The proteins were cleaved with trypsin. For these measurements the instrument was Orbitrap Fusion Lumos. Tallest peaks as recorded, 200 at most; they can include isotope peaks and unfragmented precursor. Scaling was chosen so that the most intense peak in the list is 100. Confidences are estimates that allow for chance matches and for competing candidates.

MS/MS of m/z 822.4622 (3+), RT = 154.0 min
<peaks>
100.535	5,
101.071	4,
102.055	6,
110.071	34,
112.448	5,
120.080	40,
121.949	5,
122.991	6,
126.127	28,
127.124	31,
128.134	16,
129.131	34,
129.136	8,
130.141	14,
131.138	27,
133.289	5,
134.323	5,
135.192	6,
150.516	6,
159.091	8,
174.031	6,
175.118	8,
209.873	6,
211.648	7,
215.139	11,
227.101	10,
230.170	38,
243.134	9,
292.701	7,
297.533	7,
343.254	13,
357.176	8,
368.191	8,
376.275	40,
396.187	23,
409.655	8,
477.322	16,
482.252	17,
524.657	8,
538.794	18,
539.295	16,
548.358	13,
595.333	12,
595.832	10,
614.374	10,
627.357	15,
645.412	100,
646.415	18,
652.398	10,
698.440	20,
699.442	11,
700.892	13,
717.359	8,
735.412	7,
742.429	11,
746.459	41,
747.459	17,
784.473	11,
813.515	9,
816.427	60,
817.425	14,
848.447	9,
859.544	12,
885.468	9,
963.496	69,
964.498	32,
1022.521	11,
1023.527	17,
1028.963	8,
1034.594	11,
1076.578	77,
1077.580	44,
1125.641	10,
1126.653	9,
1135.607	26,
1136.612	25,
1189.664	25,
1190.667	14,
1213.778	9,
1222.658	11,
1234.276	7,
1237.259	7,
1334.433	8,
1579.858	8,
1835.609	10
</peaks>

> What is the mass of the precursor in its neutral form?
2464.365 Da. Working: subtract the proton mass 1.00728 from the m/z, then multiply by 3.

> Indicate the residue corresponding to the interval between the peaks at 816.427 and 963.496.
A residue mass of 147.068, that of phenylalanine (F), matches the observed gap of 147.069.

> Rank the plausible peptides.
[TMT6plex]-LAAESDFIIVAC[Carbamidomethyl]SLTPATK[TMT6plex] [0.99]

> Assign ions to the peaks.
376.275 = y1, 477.322 = y2, 548.358 = y3, 645.412 = y4, 746.459 = y5, 859.544 = y6, 343.254 = b1, 614.374 = b4, 816.427 = b6, 963.496 = b7, 1076.578 = b8, 1189.664 = b9, 215.139 = internal LT, 102.055 = imm(E), 120.080 = imm(F), 230.170 = whole tag, 126.127 = reporter, 127.124 = reporter, 128.134 = reporter, 129.131 = reporter, 129.136 = reporter, 130.141 = reporter, 131.138 = reporter, 646.415 = y4+i, 747.459 = y5+i, 817.425 = b6+i, 964.498 = b7+i, 1077.580 = b8+i, 1190.667 = b9+i